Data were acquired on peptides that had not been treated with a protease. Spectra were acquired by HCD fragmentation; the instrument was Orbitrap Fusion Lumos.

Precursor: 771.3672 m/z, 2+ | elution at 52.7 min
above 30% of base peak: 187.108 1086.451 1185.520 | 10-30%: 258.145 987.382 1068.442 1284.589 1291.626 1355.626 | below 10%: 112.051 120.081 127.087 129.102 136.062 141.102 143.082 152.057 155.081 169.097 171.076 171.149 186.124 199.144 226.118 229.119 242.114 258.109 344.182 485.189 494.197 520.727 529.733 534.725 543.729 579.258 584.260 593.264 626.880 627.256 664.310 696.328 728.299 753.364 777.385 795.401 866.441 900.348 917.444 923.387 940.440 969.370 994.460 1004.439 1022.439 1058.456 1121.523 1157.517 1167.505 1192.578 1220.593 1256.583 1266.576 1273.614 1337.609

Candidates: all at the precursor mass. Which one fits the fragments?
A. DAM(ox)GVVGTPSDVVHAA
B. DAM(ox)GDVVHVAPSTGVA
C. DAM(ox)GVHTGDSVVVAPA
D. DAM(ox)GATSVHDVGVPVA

C, i.e. DAM(ox)GVHTGDSVVVAPA. b and y ion matches: 1 for A, 0 for B, 13 for C and 1 for D.

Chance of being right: 0.99
Explained peaks: 169.097 = y2-H2O; 171.149 = internal-VV-CO; 187.108 = y2; 199.144 = internal-VV; 258.145 = y3; 485.189 = b10-H2O 2+; 494.197 = b10 2+; 534.725 = b11-H2O 2+; 543.729 = b11 2+; 584.260 = b12-H2O 2+; 593.264 = b12 2+; 627.256 = b6; 664.310 = b7-CH4SO; 728.299 = b7; 900.348 = b9; 923.387 = b10-CH4SO; 969.370 = b10-H2O; 987.382 = b10; 1058.456 = a11; 1068.442 = b11-H2O; 1086.451 = b11; 1121.523 = b12-CH4SO; 1167.505 = b12-H2O; 1185.520 = b12; 1220.593 = b13-CH4SO; 1266.576 = b13-H2O; 1284.589 = b13; 1291.626 = b14-CH4SO; 1337.609 = b14-H2O; 1355.626 = b14